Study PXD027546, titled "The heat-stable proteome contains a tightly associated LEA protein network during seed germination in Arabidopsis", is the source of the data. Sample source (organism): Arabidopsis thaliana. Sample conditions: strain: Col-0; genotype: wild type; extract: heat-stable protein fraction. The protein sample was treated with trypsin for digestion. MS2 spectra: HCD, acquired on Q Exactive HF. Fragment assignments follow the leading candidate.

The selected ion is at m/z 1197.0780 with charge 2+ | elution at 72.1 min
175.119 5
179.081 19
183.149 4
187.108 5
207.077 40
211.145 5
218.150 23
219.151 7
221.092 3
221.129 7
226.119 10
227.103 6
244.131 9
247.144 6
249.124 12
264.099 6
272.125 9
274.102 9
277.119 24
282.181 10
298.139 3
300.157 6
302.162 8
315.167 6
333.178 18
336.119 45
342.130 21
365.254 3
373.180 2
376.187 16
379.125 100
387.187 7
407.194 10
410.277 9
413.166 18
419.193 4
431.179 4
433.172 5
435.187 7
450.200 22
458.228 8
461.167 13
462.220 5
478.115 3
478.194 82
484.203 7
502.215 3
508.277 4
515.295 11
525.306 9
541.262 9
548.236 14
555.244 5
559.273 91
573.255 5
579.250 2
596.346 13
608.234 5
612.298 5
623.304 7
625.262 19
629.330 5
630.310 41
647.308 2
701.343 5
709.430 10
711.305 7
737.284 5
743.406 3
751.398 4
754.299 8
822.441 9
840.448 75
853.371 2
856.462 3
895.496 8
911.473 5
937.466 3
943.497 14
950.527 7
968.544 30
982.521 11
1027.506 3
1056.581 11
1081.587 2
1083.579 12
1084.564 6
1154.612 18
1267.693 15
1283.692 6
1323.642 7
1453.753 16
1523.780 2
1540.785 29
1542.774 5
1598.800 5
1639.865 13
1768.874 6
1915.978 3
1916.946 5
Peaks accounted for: 218.15 (y2 +AK) | 333.18 (y3 +D) | 462.22 (y4 +E) | 559.27 (y5 +P) | 630.31 (y6 +A) | 840.45 (y8 +PI) | 968.54 (y9 +K) | 1083.58 (y10 +D) | 1154.61 (y11 +A) | 1267.69 (y12 +L) | 1453.75 (y14 +GE) | 1540.79 (y15 +S) | 1639.87 (y16 +V) | 1915.98 (y18 +FE) | 207.08 (b1 +(carb)-Y) | 264.10 (b2 +G) | 379.13 (b3 +D) | 478.19 (b4 +V) | 625.26 (b5 +F) | 754.30 (b6 +E) | 853.37 (b7 +V) | 315.17 (y3-H2O) | 541.26 (y5-H2O) | 612.30 (y6-H2O) | 822.44 (y8-H2O) | 950.53 (y9-H2O) | 179.08 (a1) | 450.20 (a4) | 183.15 (internal PI-CO) | 187.11 (internal VS) | 211.15 (internal PI) | 219.15 (internal VF-CO) | 227.10 (internal PE) | 244.13 (internal DK) | 247.14 (internal VF) | 249.12 (internal FE-CO) | 272.13 (internal GDV) | 274.10 (internal SGE) | 277.12 (internal FE) | 282.18 (internal PIA) | 298.14 (internal APE) | 300.16 (internal GEL) | 342.13 (internal PED) | 376.19 (internal VFE) | 387.19 (internal SGEL) | 410.28 (internal KPIA) | 413.17 (internal APED) | 419.19 (internal GDVF) | 508.28 (internal PIAPE) | 623.30 (internal PIAPED)
Candidate sequences: {"(carb)-YGDVFEVSGELADKPIAPEDAK": 0.90}
Modified residues: carbamylation on the N-terminus
Elemental formula: C106H161N25O38
Error: -0.8 ppm
Share of listed intensity explained: 73%
Observed mass: 2392.141 Da
Order not fixed by the main ion series: G9-E10, P15-I16, A21-K22